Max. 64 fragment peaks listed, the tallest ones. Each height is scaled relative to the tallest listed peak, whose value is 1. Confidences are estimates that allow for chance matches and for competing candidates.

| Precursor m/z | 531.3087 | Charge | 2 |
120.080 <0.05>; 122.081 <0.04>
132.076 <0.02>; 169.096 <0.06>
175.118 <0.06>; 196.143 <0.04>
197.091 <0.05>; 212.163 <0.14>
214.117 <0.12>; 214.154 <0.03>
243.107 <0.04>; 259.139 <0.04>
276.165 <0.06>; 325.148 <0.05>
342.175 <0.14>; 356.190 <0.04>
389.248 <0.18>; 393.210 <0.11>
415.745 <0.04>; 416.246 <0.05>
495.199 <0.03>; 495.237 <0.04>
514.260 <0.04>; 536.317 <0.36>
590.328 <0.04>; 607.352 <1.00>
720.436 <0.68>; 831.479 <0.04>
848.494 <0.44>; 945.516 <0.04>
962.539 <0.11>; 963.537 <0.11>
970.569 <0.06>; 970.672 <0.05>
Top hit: VNQLAFLTR
Confidence: secure, 99%
Formula: C48H80N14O13; Intensity explained: 83%; Cleavages seen: 8 of 8; Organism: Spironucleus salmonicida; Observed mass: 1060.603 Da; Residues the ladder does not order: none
Interpreted peaks:
ion	m/z
imm(F)	120.080
y1	175.118
b2-NH3	197.091
b2	214.117
NQ internal	243.107
y2-NH3	259.139
y2	276.165
b3-NH3	325.148
b3	342.175
NQL internal	356.190
y3	389.248
y7-H2O²⁺	415.745
y4	536.317
y5-NH3	590.328
y5	607.352
y6	720.436
y7	848.494
y8-NH3	945.516
y8	962.539
y8 isotope	963.537

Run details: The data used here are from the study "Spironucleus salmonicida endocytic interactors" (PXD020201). Sample organism: Spironucleus salmonicida. Recorded for this sample: extract: native anti-HA co-immunoprecipitation eluate. Proteins were digested with trypsin. Which instrument? Orbitrap Fusion Lumos.